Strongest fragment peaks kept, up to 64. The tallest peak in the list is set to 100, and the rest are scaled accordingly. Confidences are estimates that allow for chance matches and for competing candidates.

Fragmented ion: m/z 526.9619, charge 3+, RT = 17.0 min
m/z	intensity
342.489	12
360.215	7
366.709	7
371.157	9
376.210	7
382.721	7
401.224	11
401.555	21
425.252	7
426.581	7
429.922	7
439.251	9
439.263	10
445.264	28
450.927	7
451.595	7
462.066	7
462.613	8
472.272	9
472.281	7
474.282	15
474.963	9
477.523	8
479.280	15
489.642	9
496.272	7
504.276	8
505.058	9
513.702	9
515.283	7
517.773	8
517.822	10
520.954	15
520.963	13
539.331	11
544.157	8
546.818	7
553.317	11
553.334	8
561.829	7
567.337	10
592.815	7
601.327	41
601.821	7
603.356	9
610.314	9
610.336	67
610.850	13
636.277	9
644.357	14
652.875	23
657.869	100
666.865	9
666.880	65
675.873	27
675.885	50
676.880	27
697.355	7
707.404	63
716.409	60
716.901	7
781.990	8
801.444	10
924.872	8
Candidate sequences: {"EVAGKHGVGRIDIVE": "99%"}
Modified residues: none
Formula: C68H115N21O22
Monoisotopic mass: 1577.8526 Da
Mass error: +7.2 ppm
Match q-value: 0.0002
Source protein: Argininosuccinate synthase (Ass1, P16460)
Protein positions: 256-270
Organism: Mus musculus
Fragment matches:
* 657.87 = b13-H2O^2
* 610.34 = b12^2
* 666.88 = b13^2
* 707.40 = b14-H2O^2
* 716.41 = b14^2
* 601.33 = b12-H2O^2
* 675.87 = y13^2
* 520.95 = prec-H2O^3
* 479.28 = y9^2
* 401.22 = y7^2
* 801.44 = y7
* 360.22 = y3
* 496.27 = b10^2
* 716.90 = y14-NH3^2
* 601.82 = b12-NH3^2

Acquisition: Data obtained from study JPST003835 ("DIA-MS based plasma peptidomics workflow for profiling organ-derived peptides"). Sample species: Mus musculus. Sample details: material: liver; extract: endogenous peptide extract. The peptides were measured without protease digestion. Data were collected on timsTOF HT.